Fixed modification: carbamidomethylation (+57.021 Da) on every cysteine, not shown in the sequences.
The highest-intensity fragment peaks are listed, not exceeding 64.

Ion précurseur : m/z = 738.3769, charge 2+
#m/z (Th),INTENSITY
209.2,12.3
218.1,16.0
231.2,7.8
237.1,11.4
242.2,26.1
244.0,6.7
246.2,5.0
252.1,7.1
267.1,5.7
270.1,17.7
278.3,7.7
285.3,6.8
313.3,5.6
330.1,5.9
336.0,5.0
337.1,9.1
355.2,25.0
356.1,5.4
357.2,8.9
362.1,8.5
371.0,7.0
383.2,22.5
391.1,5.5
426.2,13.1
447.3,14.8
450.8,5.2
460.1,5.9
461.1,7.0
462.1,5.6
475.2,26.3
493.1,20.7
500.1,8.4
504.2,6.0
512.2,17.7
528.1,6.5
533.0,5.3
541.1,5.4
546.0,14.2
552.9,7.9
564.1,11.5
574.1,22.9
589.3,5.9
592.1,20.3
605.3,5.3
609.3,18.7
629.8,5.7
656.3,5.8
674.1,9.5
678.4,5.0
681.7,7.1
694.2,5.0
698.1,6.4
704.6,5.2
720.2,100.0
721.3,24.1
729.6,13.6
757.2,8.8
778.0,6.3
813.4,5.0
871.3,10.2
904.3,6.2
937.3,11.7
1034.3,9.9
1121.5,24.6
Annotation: 218.1: y2 | 242.2: b2 | 337.1: y3-H2O or b3-H2O | 355.2: y3 or b3 | 426.2: y4 | 541.1: y5 | 605.3: b5 | 656.3: y6 | 681.7: y12++ | 729.6: prec-H2O++ | 757.2: y7 | 871.3: y8 | 1034.3: y9 | 1121.5: y10 or b10
Sequence: IKLSYNTDDAHAK
Estimated probability: 99%
Modified residues: none
Calculated monoisotopic mass: 1474.7416 Da
Explained intensity: 24%
Organism: Bacillus subtilis
Observed mass: 1474.739 Da

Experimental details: Species: Bacillus subtilis subsp. subtilis NCIB 3610 = ATCC 6051 = DSM 10. Recorded for this sample: strain: NCIB 3610; material: pellicle biofilm cells; time: 28 h. Digest: trypsin. Precursor fragmentation: HCD. Expect fragment mass errors of up to 0.5 m/z.